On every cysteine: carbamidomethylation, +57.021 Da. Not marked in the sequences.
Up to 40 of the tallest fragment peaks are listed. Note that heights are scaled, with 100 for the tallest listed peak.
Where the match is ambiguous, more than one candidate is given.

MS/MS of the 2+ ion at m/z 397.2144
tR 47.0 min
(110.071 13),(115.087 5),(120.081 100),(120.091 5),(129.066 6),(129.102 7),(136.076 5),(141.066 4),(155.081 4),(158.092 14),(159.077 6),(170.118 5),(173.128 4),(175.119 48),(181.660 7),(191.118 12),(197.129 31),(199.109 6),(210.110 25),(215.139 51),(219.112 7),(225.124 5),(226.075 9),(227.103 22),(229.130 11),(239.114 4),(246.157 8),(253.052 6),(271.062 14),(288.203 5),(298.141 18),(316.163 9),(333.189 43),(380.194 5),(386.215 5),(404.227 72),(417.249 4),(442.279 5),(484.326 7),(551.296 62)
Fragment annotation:
ion	m/z
y_1 +R	175.119
y_2 +A	246.157
y_3 +S	333.189
y_4 +A	404.227
y_5 +F	551.296
y_1-NH3	158.092
y_2-NH3	229.130
y_3-NH3	316.163
y_4-H2O	386.215
b_2-H2O	225.124
a_2	215.139
internal-AS-H2O	141.066
internal-AS	159.077
internal-FA-CO	191.118
internal-FA	219.112
imm F	120.081
Candidates, best first:
#1 ELFASAR, 99%
Precursor mass error: +1.6 ppm; Cleavages seen: 5 of 6; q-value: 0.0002; Species: Mycobacterium tuberculosis; Measured neutral mass: 792.414 Da

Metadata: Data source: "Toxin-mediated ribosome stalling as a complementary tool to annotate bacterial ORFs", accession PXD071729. Sample origin: Mycobacterium tuberculosis H37Rv. Peptides were generated by digestion with trypsin. These spectra were measured on Orbitrap Eclipse.